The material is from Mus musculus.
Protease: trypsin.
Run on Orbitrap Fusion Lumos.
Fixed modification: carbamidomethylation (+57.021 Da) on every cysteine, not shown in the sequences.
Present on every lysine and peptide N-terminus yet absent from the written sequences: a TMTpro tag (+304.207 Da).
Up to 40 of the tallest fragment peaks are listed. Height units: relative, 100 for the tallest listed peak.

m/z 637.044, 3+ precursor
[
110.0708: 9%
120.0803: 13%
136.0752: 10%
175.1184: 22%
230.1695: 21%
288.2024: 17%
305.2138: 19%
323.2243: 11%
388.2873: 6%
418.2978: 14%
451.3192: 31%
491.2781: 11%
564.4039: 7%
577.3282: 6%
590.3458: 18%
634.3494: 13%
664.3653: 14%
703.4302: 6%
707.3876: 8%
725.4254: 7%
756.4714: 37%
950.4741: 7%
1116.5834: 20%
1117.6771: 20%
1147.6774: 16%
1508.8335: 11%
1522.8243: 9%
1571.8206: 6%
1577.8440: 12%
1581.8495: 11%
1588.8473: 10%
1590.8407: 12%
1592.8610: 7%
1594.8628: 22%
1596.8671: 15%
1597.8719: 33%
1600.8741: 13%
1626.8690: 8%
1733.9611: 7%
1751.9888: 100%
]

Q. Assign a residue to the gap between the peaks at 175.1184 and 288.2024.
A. The gap amounts to 113.0840; the matching residue is leucine or isoleucine (L/I) at residue mass 113.0841.

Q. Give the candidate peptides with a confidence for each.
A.
#1 WDKDNLQILR: confident

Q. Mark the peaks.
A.
- 175.1184: y1
- 288.2024: y2
- 305.2138: intact tag
- 577.3282: b4++
- 634.3494: b5++
- 756.4714: y6
- 1508.8335: b7

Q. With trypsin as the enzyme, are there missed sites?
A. Cleavage was missed after K3, for a total of 1.

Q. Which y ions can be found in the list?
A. y1, y2 and y6.

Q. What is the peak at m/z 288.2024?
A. The peak at m/z 288.2024 belongs to y2, i.e. the last 2 residues (LR), charge 1+.

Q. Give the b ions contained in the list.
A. b4, b5 and b7.